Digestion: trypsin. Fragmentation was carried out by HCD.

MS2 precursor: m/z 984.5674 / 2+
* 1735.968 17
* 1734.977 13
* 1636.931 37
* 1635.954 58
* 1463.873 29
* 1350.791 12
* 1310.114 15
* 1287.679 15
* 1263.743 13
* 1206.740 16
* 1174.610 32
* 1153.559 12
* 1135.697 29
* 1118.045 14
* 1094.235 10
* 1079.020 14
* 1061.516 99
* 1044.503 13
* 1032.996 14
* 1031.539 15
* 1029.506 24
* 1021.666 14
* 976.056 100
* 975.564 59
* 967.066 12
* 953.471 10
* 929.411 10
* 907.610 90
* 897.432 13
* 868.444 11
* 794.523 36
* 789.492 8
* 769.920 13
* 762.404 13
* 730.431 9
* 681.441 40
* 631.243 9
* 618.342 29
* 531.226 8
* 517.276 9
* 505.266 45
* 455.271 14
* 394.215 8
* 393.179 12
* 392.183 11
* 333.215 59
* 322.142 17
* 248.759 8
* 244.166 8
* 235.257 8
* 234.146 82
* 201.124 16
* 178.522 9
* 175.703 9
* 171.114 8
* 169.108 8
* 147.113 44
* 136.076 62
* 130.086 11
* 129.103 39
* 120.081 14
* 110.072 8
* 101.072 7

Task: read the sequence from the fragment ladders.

The precursor has m/z 984.5674 and charge 2+, which gives a neutral mass of 1967.120 Da.

y ions, from the C-terminus, starting at water plus a proton (19.018):
y1 147.113: +128.095 = K
y2 234.146: +87.033 = S
y3 333.215: +99.069 = V
y5 505.266: +172.051 = possibly D + G (order not shown)
y6 618.342: +113.076 = L/I
y8 762.404: +144.062 = possibly G + S (order not shown)
y? 1061.516: +299.112 = a gap of unknown composition
y? 1174.610: +113.094 = L/I
y? 1287.679: +113.069 = L/I
Step from the last y ion to MH+: 680.45 = a gap of unknown composition

b series, N-terminal residue first, counted from a proton (1.007):
b2 171.114: +170.107 = possibly A + V, or G + L/I (order not shown)
b4 455.271: +284.157 = possibly Q + R (order not shown)
b6 681.441: +226.170 = tentatively L/I + L/I
b7 794.523: +113.082 = L/I
b8 907.610: +113.087 = L/I
b9 1021.666: +114.056 = N
b10 1135.697: +114.031 = N
b11 1206.740: +71.043 = A
b12 1263.743: +57.003 = G
b13 1350.791: +87.048 = S
b14 1463.873: +113.082 = L/I
b? 1734.977: +271.104 = a gap of unknown composition
Delta (MH+ - H2O - last b): 215.14 = possibly K + S (order not shown)

Combined: <gap 170.107><gap 284.157><gap 226.170>LLNNAGSL<gap 172.051>VSK. These steps give only the mass of each gap. Read L as L or I.

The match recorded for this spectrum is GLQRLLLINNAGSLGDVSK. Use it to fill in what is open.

170.107: GL, 170.106 by calculation
284.157: QR, 284.160 by calculation
226.170: LL, 226.168 by calculation
172.051: GD, 172.048 by calculation
Whole peptide: calculated 1967.116 Da, measured 1967.120.

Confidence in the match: 0.99
Assigned peaks:
ion	m/z
parent-17^2	976.056
y11	1061.516
b8	907.610
y2	234.146
y3	333.215
parent-18^2	975.564
y5	505.266
y1	147.113
b6	681.441
y1-18	129.103
b7	794.523
y12	1174.610
b14	1463.873
b10	1135.697
y6	618.342
b17 13C	1735.968
int SL	201.124
b11	1206.740
y13	1287.679
b9	1021.666
b4	455.271
b17	1734.977
y8	762.404
b12	1263.743
y11-17	1044.503
b13	1350.791
y1-17	130.086
b2	171.114
Imm-Q	101.072